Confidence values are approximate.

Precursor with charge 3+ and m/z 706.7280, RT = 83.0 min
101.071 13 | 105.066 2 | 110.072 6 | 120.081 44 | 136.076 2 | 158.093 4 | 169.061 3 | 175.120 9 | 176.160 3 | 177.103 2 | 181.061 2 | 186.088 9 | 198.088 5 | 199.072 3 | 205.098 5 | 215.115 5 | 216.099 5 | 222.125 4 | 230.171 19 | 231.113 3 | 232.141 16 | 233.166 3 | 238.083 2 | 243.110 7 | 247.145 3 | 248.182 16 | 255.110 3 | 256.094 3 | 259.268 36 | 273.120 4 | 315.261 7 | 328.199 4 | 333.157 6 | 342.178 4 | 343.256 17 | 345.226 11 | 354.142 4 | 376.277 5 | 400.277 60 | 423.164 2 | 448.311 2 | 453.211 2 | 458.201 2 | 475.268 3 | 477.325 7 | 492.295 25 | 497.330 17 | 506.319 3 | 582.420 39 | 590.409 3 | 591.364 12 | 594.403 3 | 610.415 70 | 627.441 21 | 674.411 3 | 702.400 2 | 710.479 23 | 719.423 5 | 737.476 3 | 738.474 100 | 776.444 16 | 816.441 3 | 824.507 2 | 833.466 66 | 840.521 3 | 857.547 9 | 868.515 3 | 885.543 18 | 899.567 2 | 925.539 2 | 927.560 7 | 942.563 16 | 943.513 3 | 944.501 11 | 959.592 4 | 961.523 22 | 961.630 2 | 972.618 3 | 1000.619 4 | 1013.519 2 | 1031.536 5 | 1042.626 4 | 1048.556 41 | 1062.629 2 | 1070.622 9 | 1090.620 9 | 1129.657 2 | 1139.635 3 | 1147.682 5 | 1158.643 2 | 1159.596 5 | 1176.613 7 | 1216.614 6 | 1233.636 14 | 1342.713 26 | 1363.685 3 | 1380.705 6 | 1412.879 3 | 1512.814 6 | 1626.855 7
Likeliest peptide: [TMT6plex]-LGPLQFGQSQGGQVFLGR
Assignment confidence: confident, 99%
Modified residues: a TMT 6/10/11-plex tag on the N-terminus | Molecular formula: C93[13C]4H153N26[15N]O26 | Calculated mass: 2117.1585 Da | Share of listed intensity explained: 77% | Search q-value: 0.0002 | Precursor neutral mass: 2117.162 Da | Order taken from the database: none
What each peak is: 101.071 [immonium Q]; 120.081 [immonium F]; 158.093 [y1-NH3]; 175.120 [y1]; 177.103 [internal FG-CO]; 186.088 [internal GQ]; 198.088 [internal QS-H2O]; 205.098 [internal FG]; 215.115 [y2-NH3]; 216.099 [internal QS]; 230.171 [intact tag]; 232.141 [y2]; 243.110 [internal QGG]; 247.145 [internal VF]; 255.110 [internal GQS-H2O]; 273.120 [internal GQS]; 315.261 [a1]; 328.199 [y3-NH3]; 333.157 [internal QFG]; 342.178 [internal GGQV]; 343.256 [b1]; 345.226 [y3]; 400.277 [b2]; 475.268 [y4-NH3]; 492.295 [y4]; 497.330 [b3]; 582.420 [a4]; 591.364 [y5]; 610.415 [b4]; 702.400 [y6-NH3]; 710.479 [a5]; 719.423 [y6]; 738.474 [b5]; 776.444 [y7]; 816.441 [y8-NH3]; 833.466 [y8]; 857.547 [a6]; 868.515 [b6-NH3]; 885.543 [b6]; 925.539 [b7-NH3]; 942.563 [b7]; 944.501 [y9-NH3]; 961.523 [y9]; 1031.536 [y10-NH3]; 1042.626 [a8]; 1048.556 [y10]; 1070.622 [b8]; 1139.635 [b9-H2O]; 1159.596 [y11-NH3]; 1176.613 [y11]; 1216.614 [y12-NH3]; 1233.636 [y12]; 1363.685 [y13-NH3]; 1380.705 [y13]

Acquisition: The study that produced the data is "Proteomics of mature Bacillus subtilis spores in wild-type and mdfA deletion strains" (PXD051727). The material is from Bacillus subtilis PY79. Experimental condition: strain: PY79; material: mature spores; extract: high pH reversed-phase peptide fraction; fraction: 8. Digestion of the proteins employed trypsin. Instrument | Orbitrap Fusion.